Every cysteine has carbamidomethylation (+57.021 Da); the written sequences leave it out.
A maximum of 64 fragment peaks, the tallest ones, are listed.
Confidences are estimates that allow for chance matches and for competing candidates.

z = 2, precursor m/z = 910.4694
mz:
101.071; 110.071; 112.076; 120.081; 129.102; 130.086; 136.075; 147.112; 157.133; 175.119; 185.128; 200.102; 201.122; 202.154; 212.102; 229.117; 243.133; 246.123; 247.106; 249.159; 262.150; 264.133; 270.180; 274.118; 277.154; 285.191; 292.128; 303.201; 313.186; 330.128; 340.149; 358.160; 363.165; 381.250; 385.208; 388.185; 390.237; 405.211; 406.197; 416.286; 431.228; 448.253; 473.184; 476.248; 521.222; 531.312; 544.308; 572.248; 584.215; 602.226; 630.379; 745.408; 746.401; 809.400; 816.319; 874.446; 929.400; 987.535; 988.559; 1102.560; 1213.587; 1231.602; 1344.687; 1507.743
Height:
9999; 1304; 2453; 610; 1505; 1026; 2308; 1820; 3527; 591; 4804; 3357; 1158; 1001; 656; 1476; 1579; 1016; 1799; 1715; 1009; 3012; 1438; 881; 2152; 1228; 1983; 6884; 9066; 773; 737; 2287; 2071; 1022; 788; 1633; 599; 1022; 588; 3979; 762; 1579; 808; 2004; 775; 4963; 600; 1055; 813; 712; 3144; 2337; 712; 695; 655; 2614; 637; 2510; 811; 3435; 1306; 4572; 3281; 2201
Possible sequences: {"LAQYLEDLEDVDLK[+27.9949]K": 0.90}
PTMs: formylation on K14; Share of listed intensity explained: 85%; Bonds covered: 13 of 14; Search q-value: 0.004; Neutral mass: 1818.924 Da; Residues the ladder does not order: L1-A2
Fragment matches: 101.071 (imm(Q)) | 313.186 (b3) | 303.201 (y2) | 531.312 (y4) | 185.128 (b2) | 1231.602 (y10) | 416.286 (y3) | 157.133 (a2) | 1102.560 (y9) | 200.102 (int AQ) | 1344.687 (y11) | 630.379 (y5) | 264.133 (int QY-CO) | 874.446 (y7) | 987.535 (y8) | 745.408 (y6) | 136.075 (imm(Y)) | 358.160 (int LED) | 1507.743 (y12) | 277.154 (int YL) | 363.165 (int AQY) | 476.248 (b4) | 292.128 (int QY) | 147.112 (y1) | 249.159 (int YL-CO) | 388.185 (int YLE-H2O) | 243.133 (int LE) | 448.253 (a4) | 129.102 (y1-H2O) | 229.117 (int DL) | 270.180 (int LK[+27.9949]) | 1213.587 (y10-H2O) | 285.191 (a3) | 201.122 (int DL-CO) | 130.086 (y1-NH3) | 405.211 (int QYL) | 473.184 (int DLED) | 385.208 (int DLK[+27.9949]) | 521.222 (int YLED) | 330.128 (int DVD) | 340.149 (int LED-H2O) | 809.400 (y13-H2O 2+) | 406.197 (int YLE)

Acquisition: The sample was obtained from Mus musculus. Digestion: trypsin. The spectra come from Q Exactive HF, and fragmentation was by HCD.